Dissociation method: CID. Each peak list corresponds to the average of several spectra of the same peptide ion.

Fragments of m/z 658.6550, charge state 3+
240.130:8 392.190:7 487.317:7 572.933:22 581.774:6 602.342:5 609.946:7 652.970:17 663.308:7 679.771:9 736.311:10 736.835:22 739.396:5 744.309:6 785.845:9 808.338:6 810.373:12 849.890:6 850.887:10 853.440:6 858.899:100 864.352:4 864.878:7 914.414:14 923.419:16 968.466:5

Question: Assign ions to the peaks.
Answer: 240.130 b2-H2O; 392.190 PFF internal; 487.317 y4; 572.933 y14+++; 581.774 y10++; 602.342 y5; 652.970 precursor-NH3+++; 663.308 y11++; 736.835 y12++; 739.396 y6; 744.309 b12++; 808.338 b13++; 810.373 y13++; 849.890 y14-H2O++; 853.440 y7; 858.899 y14++; 864.878 b14++; 914.414 b15++; 923.419 y15++; 968.466 y8

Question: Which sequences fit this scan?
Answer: KEPFFYGHDNHDQLVK (confidence 0.99)